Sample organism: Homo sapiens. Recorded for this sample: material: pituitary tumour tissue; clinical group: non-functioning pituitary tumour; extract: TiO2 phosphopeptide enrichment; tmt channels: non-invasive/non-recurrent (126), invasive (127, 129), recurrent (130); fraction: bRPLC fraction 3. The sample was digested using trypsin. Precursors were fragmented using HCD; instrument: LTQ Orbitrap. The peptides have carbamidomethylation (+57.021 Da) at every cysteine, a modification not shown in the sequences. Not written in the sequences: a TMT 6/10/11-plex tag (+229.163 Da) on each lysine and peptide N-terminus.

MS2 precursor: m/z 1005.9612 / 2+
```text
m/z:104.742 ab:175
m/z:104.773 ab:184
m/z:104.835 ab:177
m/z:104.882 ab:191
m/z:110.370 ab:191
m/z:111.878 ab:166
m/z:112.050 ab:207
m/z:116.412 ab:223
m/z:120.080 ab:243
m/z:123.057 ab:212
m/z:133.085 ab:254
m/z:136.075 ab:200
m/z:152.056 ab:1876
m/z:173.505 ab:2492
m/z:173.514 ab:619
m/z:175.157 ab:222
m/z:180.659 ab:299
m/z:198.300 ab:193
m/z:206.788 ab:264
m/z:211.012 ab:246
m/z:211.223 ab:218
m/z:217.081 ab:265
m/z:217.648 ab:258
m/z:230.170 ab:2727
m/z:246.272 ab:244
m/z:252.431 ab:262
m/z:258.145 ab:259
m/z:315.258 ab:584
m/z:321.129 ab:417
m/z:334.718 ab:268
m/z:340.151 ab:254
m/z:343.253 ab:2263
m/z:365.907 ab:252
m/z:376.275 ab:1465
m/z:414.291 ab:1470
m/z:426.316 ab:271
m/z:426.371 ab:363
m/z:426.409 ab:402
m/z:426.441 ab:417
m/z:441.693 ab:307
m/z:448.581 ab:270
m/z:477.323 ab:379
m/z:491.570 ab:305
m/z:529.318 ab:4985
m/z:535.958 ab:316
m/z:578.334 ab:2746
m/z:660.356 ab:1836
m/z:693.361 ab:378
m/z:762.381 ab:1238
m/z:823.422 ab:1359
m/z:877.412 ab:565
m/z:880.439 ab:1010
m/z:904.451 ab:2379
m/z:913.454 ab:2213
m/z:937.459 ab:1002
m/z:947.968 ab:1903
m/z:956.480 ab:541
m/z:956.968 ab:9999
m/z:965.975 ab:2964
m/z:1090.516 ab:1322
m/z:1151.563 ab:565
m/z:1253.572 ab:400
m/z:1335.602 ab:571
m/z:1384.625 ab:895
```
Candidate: LADMYGGVDS[+79.9663]DKDS
Reliability: 0.99
Molecular formula: C76[13C]8H134N17[15N]2O33PS; Theoretical neutral mass: 2009.9059 Da; Explained intensity: 62%; Bond coverage: 10 of 13; Species: Homo sapiens; Observed mass: 2009.908 Da; Order taken from the database: V8-D9, K12-S14
Peak annotations:
```text
m/z:104.742 ab:175 annotation:n/a
m/z:104.773 ab:184 annotation:n/a
m/z:104.835 ab:177 annotation:n/a
m/z:104.882 ab:191 annotation:n/a
m/z:110.370 ab:191 annotation:n/a
m/z:111.878 ab:166 annotation:n/a
m/z:112.050 ab:207 annotation:n/a
m/z:116.412 ab:223 annotation:n/a
m/z:120.080 ab:243 annotation:n/a
m/z:123.057 ab:212 annotation:n/a
m/z:133.085 ab:254 annotation:n/a
m/z:136.075 ab:200 annotation:immonium Y
m/z:152.056 ab:1876 annotation:n/a
m/z:173.505 ab:2492 annotation:n/a
m/z:173.514 ab:619 annotation:n/a
m/z:175.157 ab:222 annotation:n/a
m/z:180.659 ab:299 annotation:n/a
m/z:198.300 ab:193 annotation:n/a
m/z:206.788 ab:264 annotation:n/a
m/z:211.012 ab:246 annotation:n/a
m/z:211.223 ab:218 annotation:n/a
m/z:217.081 ab:265 annotation:n/a
m/z:217.648 ab:258 annotation:n/a
m/z:230.170 ab:2727 annotation:tag ion
m/z:246.272 ab:244 annotation:n/a
m/z:252.431 ab:262 annotation:n/a
m/z:258.145 ab:259 annotation:n/a
m/z:315.258 ab:584 annotation:a(1)
m/z:321.129 ab:417 annotation:n/a
m/z:334.718 ab:268 annotation:n/a
m/z:340.151 ab:254 annotation:n/a
m/z:343.253 ab:2263 annotation:b(1)
m/z:365.907 ab:252 annotation:n/a
m/z:376.275 ab:1465 annotation:n/a
m/z:414.291 ab:1470 annotation:b(2)
m/z:426.316 ab:271 annotation:n/a
m/z:426.371 ab:363 annotation:n/a
m/z:426.409 ab:402 annotation:n/a
m/z:426.441 ab:417 annotation:n/a
m/z:441.693 ab:307 annotation:n/a
m/z:448.581 ab:270 annotation:n/a
m/z:477.323 ab:379 annotation:n/a
m/z:491.570 ab:305 annotation:n/a
m/z:529.318 ab:4985 annotation:b(3)
m/z:535.958 ab:316 annotation:n/a
m/z:578.334 ab:2746 annotation:y(3)
m/z:660.356 ab:1836 annotation:b(4)
m/z:693.361 ab:378 annotation:y(4)
m/z:762.381 ab:1238 annotation:y(5)-H3PO4
m/z:823.422 ab:1359 annotation:b(5)
m/z:877.412 ab:565 annotation:y(6)-H3PO4
m/z:880.439 ab:1010 annotation:b(6)
m/z:904.451 ab:2379 annotation:b(13)-H3PO4^2
m/z:913.454 ab:2213 annotation:n/a
m/z:937.459 ab:1002 annotation:b(7)
m/z:947.968 ab:1903 annotation:n/a
m/z:956.480 ab:541 annotation:n/a
m/z:956.968 ab:9999 annotation:precursor-H3PO4^2
m/z:965.975 ab:2964 annotation:n/a
m/z:1090.516 ab:1322 annotation:y(9)-H3PO4
m/z:1151.563 ab:565 annotation:b(9)
m/z:1253.572 ab:400 annotation:y(10)-H3PO4
m/z:1335.602 ab:571 annotation:b(11)-H3PO4
m/z:1384.625 ab:895 annotation:y(11)-H3PO4
```